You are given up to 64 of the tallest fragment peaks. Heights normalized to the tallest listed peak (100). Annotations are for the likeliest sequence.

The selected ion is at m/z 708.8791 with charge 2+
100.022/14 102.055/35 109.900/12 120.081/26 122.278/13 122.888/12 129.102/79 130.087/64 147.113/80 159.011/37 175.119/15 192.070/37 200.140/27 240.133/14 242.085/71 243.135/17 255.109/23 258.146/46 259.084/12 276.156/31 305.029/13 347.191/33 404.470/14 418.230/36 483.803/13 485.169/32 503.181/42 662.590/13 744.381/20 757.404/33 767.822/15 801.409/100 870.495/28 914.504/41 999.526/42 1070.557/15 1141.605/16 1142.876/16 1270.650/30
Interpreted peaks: {"147.113": "y1 +K", "276.156": "y2 +E", "347.191": "y3 +A", "418.230": "y4 +A", "757.404": "b7", "870.495": "b8 +I", "999.526": "b9 +E", "1070.557": "b10 +A", "1141.605": "b11 +A", "1270.650": "b12 +E", "129.102": "y1-H2O", "130.087": "y1-NH3", "258.146": "y2-H2O", "255.109": "b2-NH3", "102.055": "imm(E)"}
Proposed peptide: DRIGLAMIEAAEK
Estimated confidence: 0.99
Runners-up: nothing close
PTMs: none; Formula: C60H105N17O20S; Error: -0.4 ppm; Explained intensity: 49%; Backbone bonds with an ion: 6 of 12; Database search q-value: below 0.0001; From protein: Cysteine synthase (cysK, P37887); Species: Bacillus subtilis; Measured neutral mass: 1415.744 Da; Residues whose order the peaks leave open: D1-M7

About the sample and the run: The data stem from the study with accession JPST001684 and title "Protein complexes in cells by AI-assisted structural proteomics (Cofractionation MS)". The sample was prepared from Bacillus subtilis subsp. subtilis str. 168. Conditions of this sample: strain: 168. Digested with trypsin. MS/MS acquired on Q Exactive.